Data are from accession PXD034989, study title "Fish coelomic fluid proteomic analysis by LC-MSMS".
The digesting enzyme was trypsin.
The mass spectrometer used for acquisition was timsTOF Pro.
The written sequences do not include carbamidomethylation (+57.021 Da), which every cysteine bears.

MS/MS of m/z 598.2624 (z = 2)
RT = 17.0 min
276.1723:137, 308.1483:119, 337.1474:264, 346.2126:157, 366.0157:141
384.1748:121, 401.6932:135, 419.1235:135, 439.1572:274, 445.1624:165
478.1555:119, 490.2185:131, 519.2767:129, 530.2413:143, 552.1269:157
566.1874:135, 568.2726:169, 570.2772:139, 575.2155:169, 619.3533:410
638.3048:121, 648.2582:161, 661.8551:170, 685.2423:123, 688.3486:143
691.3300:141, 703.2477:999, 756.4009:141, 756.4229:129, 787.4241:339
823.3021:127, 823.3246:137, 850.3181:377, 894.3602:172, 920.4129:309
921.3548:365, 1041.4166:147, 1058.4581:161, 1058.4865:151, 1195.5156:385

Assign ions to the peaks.
1058.4581 -> y8+, 445.1624 -> b3+, 703.2477 -> b5+, 850.3181 -> b6+, 921.3548 -> b7+, 894.3602 -> y7-NH3+, 685.2423 -> b5-H2O+, 1195.5156 -> p+, 419.1235 -> CEE internal, 566.1874 -> FCEE internal

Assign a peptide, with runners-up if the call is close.
HFCEEFAQK
Estimated probability: 98%